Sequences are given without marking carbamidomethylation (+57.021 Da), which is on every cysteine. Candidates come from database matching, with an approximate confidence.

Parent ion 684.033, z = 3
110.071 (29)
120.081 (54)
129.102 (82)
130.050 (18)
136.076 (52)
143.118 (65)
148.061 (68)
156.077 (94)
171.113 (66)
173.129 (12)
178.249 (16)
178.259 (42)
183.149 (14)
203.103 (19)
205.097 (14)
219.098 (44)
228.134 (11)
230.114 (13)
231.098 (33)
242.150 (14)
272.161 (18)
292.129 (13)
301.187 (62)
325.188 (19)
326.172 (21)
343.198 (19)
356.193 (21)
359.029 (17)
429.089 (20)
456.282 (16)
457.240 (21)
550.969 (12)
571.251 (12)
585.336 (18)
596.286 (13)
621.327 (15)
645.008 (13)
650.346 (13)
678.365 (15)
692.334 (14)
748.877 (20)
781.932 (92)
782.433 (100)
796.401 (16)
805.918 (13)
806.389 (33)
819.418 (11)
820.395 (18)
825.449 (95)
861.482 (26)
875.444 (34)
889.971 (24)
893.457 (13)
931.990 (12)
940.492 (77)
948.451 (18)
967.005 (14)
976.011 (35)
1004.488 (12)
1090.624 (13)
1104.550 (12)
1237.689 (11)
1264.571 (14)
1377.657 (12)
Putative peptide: VATESPLDFTKYLKTSLH, very high
Monoisotopic mass: 2049.0783 Da
Explained intensity: 55%
Order taken from the database: P6-D8, T10-K11, Y12-L13, S16-L17
Assigned peaks: y13(2+)+i = 782.433, y14(2+) = 825.449, y1 = 156.077, y13(2+) = 781.932, y16(2+) = 940.492, b2 = 171.113, a2 = 143.118, imm. F = 120.081, imm. Y = 136.076, y17(2+) = 976.011, internal TE = 231.098, imm. H = 110.071, y7 = 861.482, y15(2+) = 889.971, internal PLD = 326.172, y4 = 457.240, y3 = 356.193, internal TE-28 = 203.103, y5 = 585.336, b3 = 272.161, parent-17(3+) = 678.365, y17-18(2+) = 967.005, y9 = 1090.624, y10 = 1237.689

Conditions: Sample origin: Homo sapiens. Proteins were digested with Glu-C. Run on Orbitrap Fusion Lumos, fragmented with HCD.